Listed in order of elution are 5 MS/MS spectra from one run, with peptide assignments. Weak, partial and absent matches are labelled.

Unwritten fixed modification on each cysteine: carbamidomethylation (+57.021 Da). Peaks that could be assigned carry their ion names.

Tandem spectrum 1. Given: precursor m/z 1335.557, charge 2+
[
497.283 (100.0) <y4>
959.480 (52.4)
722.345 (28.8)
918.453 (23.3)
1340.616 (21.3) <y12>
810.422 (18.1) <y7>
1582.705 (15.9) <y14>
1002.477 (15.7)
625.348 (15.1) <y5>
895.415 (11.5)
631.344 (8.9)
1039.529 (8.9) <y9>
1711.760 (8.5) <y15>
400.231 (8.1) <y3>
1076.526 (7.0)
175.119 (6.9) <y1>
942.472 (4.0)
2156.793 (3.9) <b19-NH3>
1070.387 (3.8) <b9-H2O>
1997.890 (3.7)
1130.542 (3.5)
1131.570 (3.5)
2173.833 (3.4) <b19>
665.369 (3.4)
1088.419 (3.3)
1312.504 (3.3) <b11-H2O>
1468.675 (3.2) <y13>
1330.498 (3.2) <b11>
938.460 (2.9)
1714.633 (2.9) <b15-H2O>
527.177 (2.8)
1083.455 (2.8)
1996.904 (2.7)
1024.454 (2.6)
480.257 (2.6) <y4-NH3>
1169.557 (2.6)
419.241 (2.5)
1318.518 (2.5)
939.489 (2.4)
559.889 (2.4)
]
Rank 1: [Acetyl]-EDGNEEDKENQGDETQGQQPPQR - fairly confident
Theoretical neutral mass: 2669.1073 Da
Bond coverage: 10 of 22
Protein: Y-box-binding protein 1 (YBX1, P67809)
Position in protein: 257-279
Observed mass: 2669.099 Da
Residues whose order the peaks leave open: E1-K8, G12-E14, T15-Q16, G17-Q18, P21-Q22

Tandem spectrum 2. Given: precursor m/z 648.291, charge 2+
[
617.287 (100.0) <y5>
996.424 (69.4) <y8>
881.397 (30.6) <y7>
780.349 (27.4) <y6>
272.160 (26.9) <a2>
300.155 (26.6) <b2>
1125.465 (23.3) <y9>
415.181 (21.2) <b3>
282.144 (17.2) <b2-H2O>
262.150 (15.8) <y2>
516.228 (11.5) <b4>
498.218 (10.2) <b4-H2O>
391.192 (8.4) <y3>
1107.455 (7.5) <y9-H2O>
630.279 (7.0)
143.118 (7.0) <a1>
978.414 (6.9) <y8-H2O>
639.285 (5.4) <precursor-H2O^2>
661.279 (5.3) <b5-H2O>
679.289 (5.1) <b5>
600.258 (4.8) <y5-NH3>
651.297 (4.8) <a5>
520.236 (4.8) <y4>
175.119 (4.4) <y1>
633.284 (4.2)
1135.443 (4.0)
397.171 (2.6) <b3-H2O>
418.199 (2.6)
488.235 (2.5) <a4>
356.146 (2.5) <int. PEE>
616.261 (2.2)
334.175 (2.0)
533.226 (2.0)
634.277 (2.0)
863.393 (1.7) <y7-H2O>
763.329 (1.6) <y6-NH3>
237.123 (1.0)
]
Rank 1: [Acetyl]-KEDTYPEESR - confident
Theoretical neutral mass: 1294.5677 Da
Bond coverage: 9 of 9
Protein: Zinc finger CCCH domain-containing protein 13 (ZC3H13, Q5T200)
Position in protein: 518-527
Observed mass: 1294.567 Da
Residues whose order the peaks leave open: none

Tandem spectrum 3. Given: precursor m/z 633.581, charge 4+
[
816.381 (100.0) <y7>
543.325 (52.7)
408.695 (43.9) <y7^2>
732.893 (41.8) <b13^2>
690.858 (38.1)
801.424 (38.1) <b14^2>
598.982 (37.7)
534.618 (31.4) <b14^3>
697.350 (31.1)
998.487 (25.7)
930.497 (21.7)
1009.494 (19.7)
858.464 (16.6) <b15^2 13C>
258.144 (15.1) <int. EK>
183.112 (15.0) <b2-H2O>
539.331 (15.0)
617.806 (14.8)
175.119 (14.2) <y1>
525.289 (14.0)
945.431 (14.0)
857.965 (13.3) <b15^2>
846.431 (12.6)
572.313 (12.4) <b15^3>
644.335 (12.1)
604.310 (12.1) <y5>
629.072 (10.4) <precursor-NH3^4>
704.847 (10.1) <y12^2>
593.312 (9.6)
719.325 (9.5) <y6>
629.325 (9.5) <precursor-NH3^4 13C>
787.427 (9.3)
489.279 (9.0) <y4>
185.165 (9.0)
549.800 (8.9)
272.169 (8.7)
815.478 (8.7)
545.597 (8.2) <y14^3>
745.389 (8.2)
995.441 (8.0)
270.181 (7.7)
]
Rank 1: VTLRPKSNPENLDHLPDDEKGR picked at isotope +1 - fairly confident
Theoretical neutral mass: 2529.2936 Da
Bond coverage: 9 of 21
Protein: Ubiquitin carboxyl-terminal hydrolase 2 (USP2, O75604)
Position in protein: 376-397
Observed mass: 2530.295 Da (M+1 peak)
Residues whose order the peaks leave open: V1-N8, P9-E10, N11-D13, E19-G21

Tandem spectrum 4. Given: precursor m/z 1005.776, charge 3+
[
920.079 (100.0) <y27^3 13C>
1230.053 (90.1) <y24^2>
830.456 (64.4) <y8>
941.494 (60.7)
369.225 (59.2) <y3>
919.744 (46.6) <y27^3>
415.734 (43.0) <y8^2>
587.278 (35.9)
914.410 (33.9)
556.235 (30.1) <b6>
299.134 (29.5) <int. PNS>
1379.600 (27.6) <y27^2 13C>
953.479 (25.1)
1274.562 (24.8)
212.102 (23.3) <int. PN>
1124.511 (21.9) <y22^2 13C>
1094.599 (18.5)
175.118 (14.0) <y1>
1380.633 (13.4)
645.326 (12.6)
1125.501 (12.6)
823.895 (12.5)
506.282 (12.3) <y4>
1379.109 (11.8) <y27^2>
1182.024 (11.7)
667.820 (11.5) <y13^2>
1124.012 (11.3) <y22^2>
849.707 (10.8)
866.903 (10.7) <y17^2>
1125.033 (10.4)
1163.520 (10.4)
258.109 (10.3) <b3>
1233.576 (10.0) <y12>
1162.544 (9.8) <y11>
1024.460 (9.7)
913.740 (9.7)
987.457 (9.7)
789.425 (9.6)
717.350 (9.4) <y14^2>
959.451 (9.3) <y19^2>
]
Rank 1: AGEPNSPDAEEANSPDVTAGCDPAGVHPPR picked at isotope +1 - leaning; else AGEPNSPDAEEAN[Deamidated]SPDVTAGCDPAGVHPPR - doubtful
A deamidated peptide is hard to tell from a heavier isotope of the unmodified one.
Protein: RNA cytosine C(5)-methyltransferase NSUN2 (NSUN2, Q08J23)
Position in protein: 738-767
Observed mass: 3014.306 Da (M+1 peak)

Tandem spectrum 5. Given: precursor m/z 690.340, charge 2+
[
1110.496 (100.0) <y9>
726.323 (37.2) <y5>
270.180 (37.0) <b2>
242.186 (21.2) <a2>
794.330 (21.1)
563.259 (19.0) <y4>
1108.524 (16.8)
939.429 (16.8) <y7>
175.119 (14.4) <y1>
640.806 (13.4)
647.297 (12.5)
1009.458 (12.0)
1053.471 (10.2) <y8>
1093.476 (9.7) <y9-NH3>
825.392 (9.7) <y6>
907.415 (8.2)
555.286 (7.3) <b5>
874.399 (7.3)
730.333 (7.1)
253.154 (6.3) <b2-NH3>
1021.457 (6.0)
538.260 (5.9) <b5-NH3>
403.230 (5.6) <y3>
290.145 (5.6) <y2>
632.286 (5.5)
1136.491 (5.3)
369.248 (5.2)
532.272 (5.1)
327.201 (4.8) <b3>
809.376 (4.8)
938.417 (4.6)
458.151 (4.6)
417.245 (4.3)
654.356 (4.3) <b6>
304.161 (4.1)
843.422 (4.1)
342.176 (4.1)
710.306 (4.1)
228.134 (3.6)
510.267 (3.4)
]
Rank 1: [Acetyl]-VKGNNVYCLDR - fairly confident; else VK[Acetyl]GNNVYCLDR - doubtful
The doubt is over which residue is modified.
Theoretical neutral mass: 1378.6663 Da
Bond coverage: 9 of 10
Protein: Coatomer subunit alpha (COPA, P53621)
Position in protein: 573-583
Observed mass: 1378.665 Da
Residues whose order the peaks leave open: V1-K2

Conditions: Species of origin: Homo sapiens. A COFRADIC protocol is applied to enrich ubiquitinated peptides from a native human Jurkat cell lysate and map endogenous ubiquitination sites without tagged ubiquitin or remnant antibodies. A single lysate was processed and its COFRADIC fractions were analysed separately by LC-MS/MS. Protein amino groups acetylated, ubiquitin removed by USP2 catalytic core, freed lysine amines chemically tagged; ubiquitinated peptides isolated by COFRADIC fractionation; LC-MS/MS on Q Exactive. The digestion used trypsin. Fragmentation used: HCD.